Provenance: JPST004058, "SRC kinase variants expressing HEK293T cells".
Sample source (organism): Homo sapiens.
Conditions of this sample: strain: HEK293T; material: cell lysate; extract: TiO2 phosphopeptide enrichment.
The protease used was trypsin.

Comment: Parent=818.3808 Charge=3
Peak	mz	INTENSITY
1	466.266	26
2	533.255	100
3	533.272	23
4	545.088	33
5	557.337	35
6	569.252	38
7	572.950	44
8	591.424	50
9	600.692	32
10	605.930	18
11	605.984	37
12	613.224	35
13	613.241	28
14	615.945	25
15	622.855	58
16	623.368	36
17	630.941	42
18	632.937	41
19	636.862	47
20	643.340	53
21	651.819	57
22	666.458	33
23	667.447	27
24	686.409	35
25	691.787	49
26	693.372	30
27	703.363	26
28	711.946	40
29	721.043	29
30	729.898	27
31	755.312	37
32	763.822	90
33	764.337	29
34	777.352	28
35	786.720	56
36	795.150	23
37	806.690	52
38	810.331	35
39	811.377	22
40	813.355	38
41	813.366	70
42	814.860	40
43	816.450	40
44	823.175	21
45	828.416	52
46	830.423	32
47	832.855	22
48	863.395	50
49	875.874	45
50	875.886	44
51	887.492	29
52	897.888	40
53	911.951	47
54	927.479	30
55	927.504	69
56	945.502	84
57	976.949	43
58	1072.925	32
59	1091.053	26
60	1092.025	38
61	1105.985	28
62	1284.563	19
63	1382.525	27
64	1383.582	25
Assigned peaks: y5+ (533.26); y7+ (703.36); y8+ (816.45); y9+ (887.49); y16++ (763.82); y17++ (813.36); y20++ (976.95); b7+ (828.42); b8+ (927.48); b14++ (755.31); b17++ (875.89); b7-NH3+ (811.38); b16-H2O++ (810.33); b19-H3PO4++ (911.95)
Potential peptides:
1) QKEDVEVVGGS(ph)DGEGAIGLSSDPK (0.90)
Mods: phosphorylation on S11 | Chemical formula: C98H162N27O44P | Precursor error: +8.1 ppm | Matched intensity: 25% | Bond coverage: 8 of 23 | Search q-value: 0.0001 | Taxon: Homo sapiens | Neutral mass: 2452.121 Da | Residues the ladder does not order: Q1-D4, V5-V7, G9-E14, G18-L19, S20-K24